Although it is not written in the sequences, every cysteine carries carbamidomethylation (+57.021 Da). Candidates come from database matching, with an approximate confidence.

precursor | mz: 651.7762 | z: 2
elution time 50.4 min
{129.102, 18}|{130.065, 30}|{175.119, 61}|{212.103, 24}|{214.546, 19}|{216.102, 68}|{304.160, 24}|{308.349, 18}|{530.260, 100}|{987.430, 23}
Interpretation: WEPNMDPEER
Confidence: probable, 90%
Mods: none
Mass error: +2.5 ppm
Intensity explained: 60%
Bonds covered: 4 of 9
Precursor neutral mass: 1301.538 Da
Explained peaks: 175.119 = y1; 212.103 = int. PN; 304.160 = y2; 530.260 = y4; 987.430 = y8

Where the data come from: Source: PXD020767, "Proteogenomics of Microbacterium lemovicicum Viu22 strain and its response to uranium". The sample is from Microbacterium sp. LEw-1055. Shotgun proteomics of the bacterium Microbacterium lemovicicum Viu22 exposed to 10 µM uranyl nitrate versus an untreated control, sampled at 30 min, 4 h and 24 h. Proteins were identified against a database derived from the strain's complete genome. Experimental condition: strain: Viu22. Digested with trypsin. MS instrument: Q Exactive HF.